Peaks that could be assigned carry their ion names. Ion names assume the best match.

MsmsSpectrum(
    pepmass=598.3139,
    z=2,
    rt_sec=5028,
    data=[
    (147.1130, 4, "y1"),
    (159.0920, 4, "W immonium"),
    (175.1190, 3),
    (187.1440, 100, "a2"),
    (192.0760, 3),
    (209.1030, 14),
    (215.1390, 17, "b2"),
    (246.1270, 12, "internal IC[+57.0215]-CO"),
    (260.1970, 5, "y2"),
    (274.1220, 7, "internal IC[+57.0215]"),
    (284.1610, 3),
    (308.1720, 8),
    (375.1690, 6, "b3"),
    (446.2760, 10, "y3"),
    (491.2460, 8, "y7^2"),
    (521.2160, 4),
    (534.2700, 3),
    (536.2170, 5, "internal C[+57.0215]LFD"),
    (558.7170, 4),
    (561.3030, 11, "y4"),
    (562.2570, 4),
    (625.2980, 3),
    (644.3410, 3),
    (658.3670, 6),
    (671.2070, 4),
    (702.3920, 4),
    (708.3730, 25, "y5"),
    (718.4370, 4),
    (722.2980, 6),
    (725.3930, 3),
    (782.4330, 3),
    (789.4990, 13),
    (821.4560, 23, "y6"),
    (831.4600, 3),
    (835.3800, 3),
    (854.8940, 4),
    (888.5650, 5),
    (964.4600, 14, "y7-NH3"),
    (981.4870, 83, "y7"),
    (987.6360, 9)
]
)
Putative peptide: TIC[+57.0215]LFDWLK 99%
Modifications: carbamidomethylation on C3
Molecular formula: C57H86N12O14S
Theoretical neutral mass: 1194.6107 Da
Mass error: +2.1 ppm
Bond coverage: 7 of 8
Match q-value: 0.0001
Species: Toxoplasma gondii
Neutral mass: 1194.613 Da
Stretches of unproven order: T1-I2

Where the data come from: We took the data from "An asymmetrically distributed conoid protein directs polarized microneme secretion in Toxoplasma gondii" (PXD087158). The sample comes from Toxoplasma gondii ME49. The sample: extract: streptavidin enrichment of biotinylated proteins, in-gel tryptic digest. Protease for the digest: trypsin.